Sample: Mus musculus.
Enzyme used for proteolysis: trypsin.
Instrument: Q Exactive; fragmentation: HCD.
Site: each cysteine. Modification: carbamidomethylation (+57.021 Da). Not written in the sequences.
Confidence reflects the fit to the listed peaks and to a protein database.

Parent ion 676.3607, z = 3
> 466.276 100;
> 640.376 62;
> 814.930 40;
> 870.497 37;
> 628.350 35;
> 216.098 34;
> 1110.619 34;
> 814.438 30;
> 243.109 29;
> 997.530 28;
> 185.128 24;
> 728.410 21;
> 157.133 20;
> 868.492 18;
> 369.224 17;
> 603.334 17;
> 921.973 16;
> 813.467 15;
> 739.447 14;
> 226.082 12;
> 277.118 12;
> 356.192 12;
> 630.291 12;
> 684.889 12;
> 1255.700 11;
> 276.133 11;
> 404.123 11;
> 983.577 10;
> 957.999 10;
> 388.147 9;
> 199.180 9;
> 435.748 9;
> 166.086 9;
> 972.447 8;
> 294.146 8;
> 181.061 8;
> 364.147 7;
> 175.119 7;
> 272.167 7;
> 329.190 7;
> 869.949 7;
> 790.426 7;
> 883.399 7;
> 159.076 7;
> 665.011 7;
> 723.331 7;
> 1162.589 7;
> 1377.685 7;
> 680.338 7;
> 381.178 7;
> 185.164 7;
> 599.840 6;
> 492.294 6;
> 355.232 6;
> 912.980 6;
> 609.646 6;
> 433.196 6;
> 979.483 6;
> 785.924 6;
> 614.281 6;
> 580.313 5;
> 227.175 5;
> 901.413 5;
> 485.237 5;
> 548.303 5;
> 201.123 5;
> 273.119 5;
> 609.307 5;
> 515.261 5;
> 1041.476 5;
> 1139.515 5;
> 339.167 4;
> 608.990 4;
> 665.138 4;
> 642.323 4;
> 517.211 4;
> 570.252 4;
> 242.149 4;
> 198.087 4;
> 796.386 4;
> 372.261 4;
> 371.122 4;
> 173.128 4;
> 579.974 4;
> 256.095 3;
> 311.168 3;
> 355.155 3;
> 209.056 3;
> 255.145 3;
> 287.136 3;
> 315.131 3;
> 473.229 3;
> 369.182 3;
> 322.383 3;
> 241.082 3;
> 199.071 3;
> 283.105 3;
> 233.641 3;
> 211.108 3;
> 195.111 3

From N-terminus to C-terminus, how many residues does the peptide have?
Its length is 20 residues.

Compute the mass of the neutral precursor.
Take the m/z, subtract 1.00728, multiply what remains by 3, and you get 2026.060 Da.

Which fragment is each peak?
175.119,y1 +R
272.167,y2 +P
369.224,y3 +P
466.276,y4 +P
233.641,y4^2
603.334,y5 +H
813.467,y7 +PI
870.497,y8 +G
435.748,y8^2
983.577,y9 +L
492.294,y9^2
599.840,y11^2 +SQ
1255.700,y12 +G
628.350,y12^2
684.889,y13^2 +I
728.410,y14^2 +S
785.924,y15^2 +D
814.438,y16^2 +G
921.973,y18^2 +SQ
185.128,b2 +LA
255.145,y2-17
912.980,y18-18^2
869.949,b18-17^2
157.133,a2
273.119,internal-SQG
287.136,internal-ASQ
388.147,internal-SQGD

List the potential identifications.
{"LASQGDSIGSQLGPIHPPPR": "99%"}
Probable second peptide in the scan: NQLEEVPSALPR, charge 2, m/z 676.86; its peaks: b2 243.109, b3 356.192, b4 485.237, b5 614.281, y6 640.376, y7 739.447, y8 868.492, y9 997.530, y10 1110.619